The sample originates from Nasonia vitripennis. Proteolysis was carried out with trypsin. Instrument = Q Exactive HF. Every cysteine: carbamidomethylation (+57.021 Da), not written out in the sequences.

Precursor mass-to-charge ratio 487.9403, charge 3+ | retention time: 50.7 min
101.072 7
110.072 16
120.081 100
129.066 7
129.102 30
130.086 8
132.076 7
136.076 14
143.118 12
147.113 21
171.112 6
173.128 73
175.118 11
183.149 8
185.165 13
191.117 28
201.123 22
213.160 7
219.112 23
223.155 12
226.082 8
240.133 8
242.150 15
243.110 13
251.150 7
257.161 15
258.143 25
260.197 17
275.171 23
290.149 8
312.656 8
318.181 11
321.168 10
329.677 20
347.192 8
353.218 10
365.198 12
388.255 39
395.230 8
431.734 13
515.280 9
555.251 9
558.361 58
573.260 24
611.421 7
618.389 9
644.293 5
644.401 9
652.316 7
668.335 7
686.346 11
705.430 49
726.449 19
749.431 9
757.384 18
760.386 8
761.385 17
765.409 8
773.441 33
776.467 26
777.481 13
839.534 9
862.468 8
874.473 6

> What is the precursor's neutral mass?
The neutral mass is 1460.799 Da, from (m/z − 1.00728) × 3.

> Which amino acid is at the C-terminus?
Lysine, written K.

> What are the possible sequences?
NQKDSIAFAVLQK (0.99)

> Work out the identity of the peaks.
120.081: imm(F)
173.128: int(SI-CO)
558.361: y5
705.430: y6
388.255: y3
129.102: y1-H2O
191.117: int(AF-CO)
776.467: y7
258.143: y2-NH3
573.260: b5
275.171: y2
219.112: int(AF)
201.123: int(SI)
147.113: y1
757.384: b7
257.161: y2-H2O
242.150: int(LQ)
243.110: b2
185.165: int(VL-CO)
143.118: int(AV-CO)
318.181: int(FAV)
686.346: b6
353.218: y6²⁺
555.251: b5-H2O
290.149: int(AFA)
130.086: y1-NH3
226.082: b2-NH3
668.335: b6-H2O
213.160: int(VL)
101.072: imm(Q)
171.112: int(AV)

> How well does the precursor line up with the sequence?
The calculated m/z is 487.9402, so the error is +0.2 ppm.